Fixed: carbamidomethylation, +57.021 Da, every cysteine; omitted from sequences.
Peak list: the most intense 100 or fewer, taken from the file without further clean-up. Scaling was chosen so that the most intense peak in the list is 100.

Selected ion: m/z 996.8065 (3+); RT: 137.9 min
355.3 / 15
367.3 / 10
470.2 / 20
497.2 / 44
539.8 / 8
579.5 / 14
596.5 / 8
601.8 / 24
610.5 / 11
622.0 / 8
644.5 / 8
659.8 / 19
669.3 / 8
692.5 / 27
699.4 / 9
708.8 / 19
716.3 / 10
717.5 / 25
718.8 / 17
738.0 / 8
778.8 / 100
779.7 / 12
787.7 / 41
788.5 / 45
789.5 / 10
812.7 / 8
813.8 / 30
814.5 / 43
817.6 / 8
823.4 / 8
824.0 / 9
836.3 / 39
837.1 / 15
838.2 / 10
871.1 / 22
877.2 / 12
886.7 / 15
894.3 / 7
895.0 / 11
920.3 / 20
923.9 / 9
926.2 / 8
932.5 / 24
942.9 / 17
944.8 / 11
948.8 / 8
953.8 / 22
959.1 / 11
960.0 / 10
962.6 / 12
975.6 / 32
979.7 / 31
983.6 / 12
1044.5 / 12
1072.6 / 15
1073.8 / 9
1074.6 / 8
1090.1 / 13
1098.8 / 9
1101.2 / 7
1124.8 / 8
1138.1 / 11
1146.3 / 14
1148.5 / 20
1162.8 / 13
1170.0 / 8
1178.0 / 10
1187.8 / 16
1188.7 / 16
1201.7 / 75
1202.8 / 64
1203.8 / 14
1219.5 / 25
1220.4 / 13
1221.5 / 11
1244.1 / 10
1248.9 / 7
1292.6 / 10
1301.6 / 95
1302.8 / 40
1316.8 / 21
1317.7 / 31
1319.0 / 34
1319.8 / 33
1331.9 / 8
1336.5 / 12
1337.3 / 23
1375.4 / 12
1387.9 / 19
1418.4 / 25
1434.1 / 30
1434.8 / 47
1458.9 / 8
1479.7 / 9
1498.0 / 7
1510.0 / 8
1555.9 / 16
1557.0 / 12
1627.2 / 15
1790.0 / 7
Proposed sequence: ALEFNGTHMAFVDPAADPEYIFYAYK(+8), probability 0.99
Calculated mass: 2987.3931 Da
Precursor error: +1.5 ppm
Explained intensity: 32%
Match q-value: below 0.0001
Protein's organism: Staphylococcus aureus
Interpreted peaks: y13++ 778.8, y9+ 1201.7, y9+ M+1 1202.8, y14++ 836.3, b12+ 1319.0, b12+ M+1 1319.8, y7+ 975.6, b11+ or b22++ 1219.5, b13++ 717.5, y10+ 1316.8, y11+ 1387.9, y13+ 1555.9, b10+ 1072.6, b16++ 837.1, y13+ M+1 1557.0, b24++ 1336.5, b9-H2O+ 983.6, b11++ 610.5, y16++ 959.1, b7-NH3+ 716.3, y5+ 699.4, y12+ 1458.9, y6+ 812.7, b17++ 894.3

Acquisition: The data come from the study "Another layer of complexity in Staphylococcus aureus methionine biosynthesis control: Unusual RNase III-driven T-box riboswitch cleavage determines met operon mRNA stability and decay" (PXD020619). The sample was taken from Staphylococcus aureus subsp. aureus str. Newman. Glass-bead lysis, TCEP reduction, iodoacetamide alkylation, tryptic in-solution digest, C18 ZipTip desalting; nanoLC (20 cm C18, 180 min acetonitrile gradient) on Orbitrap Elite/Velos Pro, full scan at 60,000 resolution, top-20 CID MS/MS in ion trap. Digestion enzyme: trypsin. Method used for fragmentation: CID. MS2 resolution: low (0.5 m/z tolerance).